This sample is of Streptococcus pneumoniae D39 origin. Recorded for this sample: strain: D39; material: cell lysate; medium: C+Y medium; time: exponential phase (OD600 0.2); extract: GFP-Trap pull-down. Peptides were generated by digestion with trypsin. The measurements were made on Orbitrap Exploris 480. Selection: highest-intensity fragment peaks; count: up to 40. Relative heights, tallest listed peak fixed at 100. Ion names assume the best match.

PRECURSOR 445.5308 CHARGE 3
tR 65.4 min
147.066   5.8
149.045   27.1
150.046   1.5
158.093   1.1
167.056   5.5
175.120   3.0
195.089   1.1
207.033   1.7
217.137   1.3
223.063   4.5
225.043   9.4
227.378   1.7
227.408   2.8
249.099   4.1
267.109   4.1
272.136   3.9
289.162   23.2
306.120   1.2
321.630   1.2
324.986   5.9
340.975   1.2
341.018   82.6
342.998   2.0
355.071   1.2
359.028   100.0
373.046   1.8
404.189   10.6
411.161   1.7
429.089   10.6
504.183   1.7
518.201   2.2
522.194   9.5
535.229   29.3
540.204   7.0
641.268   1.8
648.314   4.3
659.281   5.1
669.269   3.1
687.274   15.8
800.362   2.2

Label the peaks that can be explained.
158.093  y1-NH3
175.120  y1
249.099  b2-H2O
267.109  b2
272.136  y2-NH3
289.162  y2
306.120  b3-H2O
404.189  y3
411.161  internal HGTD
518.201  y4-NH3
522.194  b5-H2O
535.229  y4
540.204  b5
648.314  y5
659.281  a6
669.269  b6-H2O
687.274  b6
800.362  b7

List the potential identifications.
EHGTDFLMDNR
Match confidence: 0.99

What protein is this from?
Asparagine--tRNA ligase (asnS, Q04JK7), residues 117 to 127.

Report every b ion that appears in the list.
b2, b5, b6 and b7.

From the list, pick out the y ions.
y1, y2, y3, y4 and y5.